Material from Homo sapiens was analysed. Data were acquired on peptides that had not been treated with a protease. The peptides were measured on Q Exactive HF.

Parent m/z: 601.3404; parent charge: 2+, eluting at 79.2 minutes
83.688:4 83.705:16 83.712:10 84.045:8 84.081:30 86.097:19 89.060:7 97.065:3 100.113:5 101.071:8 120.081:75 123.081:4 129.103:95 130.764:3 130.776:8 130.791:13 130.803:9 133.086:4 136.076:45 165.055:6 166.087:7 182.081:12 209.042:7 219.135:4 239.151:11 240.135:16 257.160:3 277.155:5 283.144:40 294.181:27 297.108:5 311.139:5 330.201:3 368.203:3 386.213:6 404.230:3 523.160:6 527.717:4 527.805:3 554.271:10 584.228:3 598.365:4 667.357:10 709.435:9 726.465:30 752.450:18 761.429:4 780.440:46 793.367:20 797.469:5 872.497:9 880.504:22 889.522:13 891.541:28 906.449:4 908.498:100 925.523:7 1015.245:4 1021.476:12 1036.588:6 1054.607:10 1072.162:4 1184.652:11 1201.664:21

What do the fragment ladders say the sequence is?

Precursor: m/z 601.3404; charge: 2+; neutral mass: 1200.666 Da.

Start at 19.018 (water plus a proton) and follow the y series from the C-terminus:
y1 166.087: +147.069 = F
y2 294.181: +128.094 = K
y? 891.541: +597.360 = residues left unassigned
y? 1054.607: +163.066 = Y
Step from the final y ion to the whole peptide (MH+): 147.07 = F

b ladder from the N-terminus, baseline proton = 1.007:
b2 311.139: +310.132 = possibly F + Y
b4 554.271: +243.132 = possibly D + K, or R + S
b5 667.357: +113.086 = L/I
b6 780.440: +113.083 = L/I
b7 908.498: +128.058 = Q
b8 1036.588: +128.090 = K
Whole peptide (MH+, less water) minus the last b ion: 147.07 = F

Sequence with mass gaps: FY<gap 243.132>LLQKF. L is written for L/I.

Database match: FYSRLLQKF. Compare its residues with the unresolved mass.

243.132: SR, 243.133 by calculation
Its calculated mass is 1200.666 Da, and the precursor gives 1200.666.

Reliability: very strong, 99%
Assignments: 166.087 is y1; 294.181 is y2; 891.541 is y7; 1054.607 is y8; 527.805 is y8++; 311.139 is b2; 554.271 is b4; 667.357 is b5; 780.440 is b6; 908.498 is b7; 1036.588 is b8; 277.155 is y2-NH3; 404.230 is y3-H2O; 283.144 is a2; 752.450 is a6; 880.504 is a7; 257.160 is int. QK; 84.045 is Imm-Q-NH3; 84.081 is Imm-K-NH3; 86.097 is Imm-L/I; 101.071 is Imm-Q; 120.081 is Imm-F; 136.076 is Imm-Y
Looks chimeric with: TQRMFEIDY (2+), giving 182.081 is y1; 297.108 is y2; 386.213 is b3; 793.367 is b6; 906.449 is b7; 1021.476 is b8